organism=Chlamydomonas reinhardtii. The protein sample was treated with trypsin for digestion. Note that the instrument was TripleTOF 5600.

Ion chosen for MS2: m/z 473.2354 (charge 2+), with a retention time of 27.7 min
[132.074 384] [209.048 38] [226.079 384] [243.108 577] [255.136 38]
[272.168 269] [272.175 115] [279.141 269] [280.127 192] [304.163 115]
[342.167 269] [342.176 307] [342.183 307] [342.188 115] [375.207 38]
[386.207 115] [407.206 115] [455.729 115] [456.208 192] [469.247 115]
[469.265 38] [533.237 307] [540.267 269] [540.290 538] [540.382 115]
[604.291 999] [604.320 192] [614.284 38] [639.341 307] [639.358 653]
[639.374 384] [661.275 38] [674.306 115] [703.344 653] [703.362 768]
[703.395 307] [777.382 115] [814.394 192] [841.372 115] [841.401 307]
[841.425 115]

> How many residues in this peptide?
Residues: 8.

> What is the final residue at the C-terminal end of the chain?
R (arginine).

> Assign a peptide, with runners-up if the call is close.
NQVAM[+15.9949]NPR (0.95)

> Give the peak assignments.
{"b2-17": 226.079, "b2": 243.108, "y2": 272.175, "b3": 342.176, "y3": 386.207, "y5-64": 540.290, "y5": 604.291, "y6-64": 639.358, "b6": 674.306, "y6": 703.362, "y7-17": 814.394}

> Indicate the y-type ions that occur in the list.
y2, y3, y5 and y6.

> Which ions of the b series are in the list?
b2, b3 and b6.

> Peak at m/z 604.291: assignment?
It is y5 at m/z 604.291: the last 5 residues (AMNPR), charge 1+.

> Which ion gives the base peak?
m/z 604.291 corresponds to y5, i.e. the last 5 residues (AMNPR), charge 1+.